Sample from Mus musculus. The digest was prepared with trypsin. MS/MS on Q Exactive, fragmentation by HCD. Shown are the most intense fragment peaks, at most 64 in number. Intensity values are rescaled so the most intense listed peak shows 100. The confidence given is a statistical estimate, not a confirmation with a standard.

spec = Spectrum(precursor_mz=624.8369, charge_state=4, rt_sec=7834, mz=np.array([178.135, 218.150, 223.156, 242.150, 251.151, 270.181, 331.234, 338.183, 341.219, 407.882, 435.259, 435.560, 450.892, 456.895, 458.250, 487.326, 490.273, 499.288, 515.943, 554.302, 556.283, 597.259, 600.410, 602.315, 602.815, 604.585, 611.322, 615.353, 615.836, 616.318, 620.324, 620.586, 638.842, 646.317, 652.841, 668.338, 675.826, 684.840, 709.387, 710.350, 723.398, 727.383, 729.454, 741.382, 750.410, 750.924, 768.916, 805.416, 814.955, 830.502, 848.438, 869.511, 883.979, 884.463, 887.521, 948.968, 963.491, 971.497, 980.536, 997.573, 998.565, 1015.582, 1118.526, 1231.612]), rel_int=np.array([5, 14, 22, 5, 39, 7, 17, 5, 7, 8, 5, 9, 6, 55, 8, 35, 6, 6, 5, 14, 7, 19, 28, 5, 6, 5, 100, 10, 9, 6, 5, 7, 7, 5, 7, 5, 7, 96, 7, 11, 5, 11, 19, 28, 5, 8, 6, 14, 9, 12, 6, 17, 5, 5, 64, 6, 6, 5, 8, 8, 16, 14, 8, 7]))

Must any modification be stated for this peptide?
Modified: yes (oxidation on M12).

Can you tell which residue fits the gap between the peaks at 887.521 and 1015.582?
The observed gap, 128.061, agrees with the residue mass of glutamine (Q), 128.059.

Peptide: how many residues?
It has 23 residues.

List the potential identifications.
HLSSGDLLRQNM(ox)LQGTEIGVLAK
Confidence: 0.99

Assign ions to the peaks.
218.150 y2
331.234 y3
487.326 y5
600.410 y6
729.454 y7
830.502 y8
887.521 y9
1015.582 y10
251.151 b2
338.183 b3
597.259 b6
710.350 b7
490.273 b9++
554.302 b10++
611.322 b11++
407.882 b11+++
684.840 b12++
456.895 b12+++
741.382 b13++
805.416 b14++
556.283 b15+++
948.968 b17++
869.511 y9-H2O
435.259 y9-H2O++
997.573 y10-H2O
499.288 y10-H2O++
602.315 b11-H2O++
602.815 b11-NH3++
223.156 a2
620.586 prec-NH3++++
242.150 int LQ
270.181 int IGV
341.219 int GVLA

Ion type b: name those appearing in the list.
b2, b3, b6, b7, b9, b10, b11, b12, b13, b14, b15 and b17.

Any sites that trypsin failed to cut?
1 missed, following R9.

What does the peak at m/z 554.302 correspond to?
Ion b10++ is the peak at m/z 554.302: the first 10 residues (HLSSGDLLRQ), charge 2+.

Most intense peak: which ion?
m/z 611.322 is b11++: the first 11 residues (HLSSGDLLRQN), charge 2+.